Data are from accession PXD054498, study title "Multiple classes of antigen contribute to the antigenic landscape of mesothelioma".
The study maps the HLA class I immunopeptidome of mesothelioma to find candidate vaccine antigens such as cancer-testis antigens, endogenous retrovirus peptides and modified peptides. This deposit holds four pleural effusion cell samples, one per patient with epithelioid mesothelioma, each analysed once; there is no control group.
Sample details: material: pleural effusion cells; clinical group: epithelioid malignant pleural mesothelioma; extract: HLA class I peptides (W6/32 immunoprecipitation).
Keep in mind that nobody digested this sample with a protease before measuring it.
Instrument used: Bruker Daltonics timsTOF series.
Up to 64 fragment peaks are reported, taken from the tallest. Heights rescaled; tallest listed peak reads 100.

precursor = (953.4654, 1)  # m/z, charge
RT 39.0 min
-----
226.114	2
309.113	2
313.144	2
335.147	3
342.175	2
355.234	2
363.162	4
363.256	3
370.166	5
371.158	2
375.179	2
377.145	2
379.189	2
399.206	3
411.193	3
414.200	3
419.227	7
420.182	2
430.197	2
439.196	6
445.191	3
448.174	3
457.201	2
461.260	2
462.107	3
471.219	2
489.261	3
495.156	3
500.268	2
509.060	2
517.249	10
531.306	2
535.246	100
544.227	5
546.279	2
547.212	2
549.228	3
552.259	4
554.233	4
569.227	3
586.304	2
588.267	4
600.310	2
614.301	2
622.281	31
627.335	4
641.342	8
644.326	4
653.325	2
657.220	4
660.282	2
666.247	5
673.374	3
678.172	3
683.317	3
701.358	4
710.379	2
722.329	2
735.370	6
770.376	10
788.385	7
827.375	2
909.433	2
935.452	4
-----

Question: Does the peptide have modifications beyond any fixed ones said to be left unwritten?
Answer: Nope.

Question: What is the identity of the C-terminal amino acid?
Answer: F, that is, phenylalanine.

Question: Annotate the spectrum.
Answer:
535.246 y5
622.281 y6
735.370 y7
419.227 b4
644.326 b6
701.358 b7
788.385 b8
420.182 y4-H2O
517.249 y5-H2O
770.376 b8-H2O
935.452 parent-H2O
226.114 PQ internal
313.144 SPQ internal
370.166 SPQG internal

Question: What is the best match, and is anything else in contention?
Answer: FALSPQGSF [almost certain]

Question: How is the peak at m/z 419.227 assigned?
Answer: m/z 419.227 = b4; the first 4 residues (FALS), charge 1+.

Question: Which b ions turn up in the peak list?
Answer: b4, b6, b7 and b8.